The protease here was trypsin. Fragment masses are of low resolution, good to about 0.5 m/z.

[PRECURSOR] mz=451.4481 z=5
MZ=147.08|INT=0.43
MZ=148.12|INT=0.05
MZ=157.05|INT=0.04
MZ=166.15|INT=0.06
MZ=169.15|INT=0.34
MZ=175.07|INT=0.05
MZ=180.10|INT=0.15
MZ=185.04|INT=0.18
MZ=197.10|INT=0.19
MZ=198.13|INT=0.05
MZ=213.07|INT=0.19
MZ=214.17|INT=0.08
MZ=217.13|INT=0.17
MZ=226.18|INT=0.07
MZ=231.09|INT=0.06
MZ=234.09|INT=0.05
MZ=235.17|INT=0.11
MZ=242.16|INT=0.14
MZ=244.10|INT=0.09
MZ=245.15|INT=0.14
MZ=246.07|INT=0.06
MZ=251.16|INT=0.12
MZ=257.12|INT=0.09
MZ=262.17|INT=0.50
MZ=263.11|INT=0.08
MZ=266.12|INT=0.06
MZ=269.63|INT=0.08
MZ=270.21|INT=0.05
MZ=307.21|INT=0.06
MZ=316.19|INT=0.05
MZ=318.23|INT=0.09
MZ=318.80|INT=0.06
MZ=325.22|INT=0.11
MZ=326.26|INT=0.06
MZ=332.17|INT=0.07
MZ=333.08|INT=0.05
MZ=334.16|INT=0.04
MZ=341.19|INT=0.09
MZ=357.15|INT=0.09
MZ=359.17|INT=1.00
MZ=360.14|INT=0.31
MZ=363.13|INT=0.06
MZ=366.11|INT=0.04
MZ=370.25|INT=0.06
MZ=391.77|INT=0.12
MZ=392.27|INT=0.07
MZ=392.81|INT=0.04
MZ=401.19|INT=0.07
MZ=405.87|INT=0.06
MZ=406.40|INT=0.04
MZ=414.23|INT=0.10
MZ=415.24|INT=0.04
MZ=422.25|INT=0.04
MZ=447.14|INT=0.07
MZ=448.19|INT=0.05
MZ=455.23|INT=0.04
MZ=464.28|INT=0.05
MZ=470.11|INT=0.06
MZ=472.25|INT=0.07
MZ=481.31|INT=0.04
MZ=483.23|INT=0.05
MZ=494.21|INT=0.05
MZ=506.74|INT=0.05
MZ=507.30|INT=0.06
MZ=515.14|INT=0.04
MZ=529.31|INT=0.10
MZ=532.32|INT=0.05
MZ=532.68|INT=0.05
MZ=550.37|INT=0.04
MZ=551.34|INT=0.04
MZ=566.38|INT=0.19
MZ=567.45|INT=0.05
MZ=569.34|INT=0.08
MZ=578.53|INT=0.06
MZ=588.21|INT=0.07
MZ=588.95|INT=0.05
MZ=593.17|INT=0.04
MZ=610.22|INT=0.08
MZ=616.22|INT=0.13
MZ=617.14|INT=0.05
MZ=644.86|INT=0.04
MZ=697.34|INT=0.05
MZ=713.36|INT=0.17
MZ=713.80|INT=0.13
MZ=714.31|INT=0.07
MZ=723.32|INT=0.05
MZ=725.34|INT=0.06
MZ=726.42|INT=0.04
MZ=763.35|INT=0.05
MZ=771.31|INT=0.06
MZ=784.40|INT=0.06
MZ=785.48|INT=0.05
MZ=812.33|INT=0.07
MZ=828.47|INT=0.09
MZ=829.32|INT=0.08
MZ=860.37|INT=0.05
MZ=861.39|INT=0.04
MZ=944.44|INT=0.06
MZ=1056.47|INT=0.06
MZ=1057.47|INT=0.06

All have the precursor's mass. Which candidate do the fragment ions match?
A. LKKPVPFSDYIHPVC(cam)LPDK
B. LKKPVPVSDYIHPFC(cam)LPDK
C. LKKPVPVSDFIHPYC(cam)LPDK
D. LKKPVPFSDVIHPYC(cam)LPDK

Selected: A, LKKPVPFSDYIHPVC(cam)LPDK. b and y ions matched: 23 for A, 16 for B, 16 for C and 17 for D.

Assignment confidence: 0.99
Peak assignments: y3 (359.17), y2 (262.17), y1 (147.08), y3 isotope (360.14), b5 (566.38), y3(2+) (180.10), y2-17 (245.15), b2 (242.16), y2-18 (244.10), y7 (828.47), y3-18 (341.19), y4 (472.25), b3 (370.25), b5 isotope (567.45), b9(2+) (506.74), b11(2+) (644.86), y4-17 (455.23)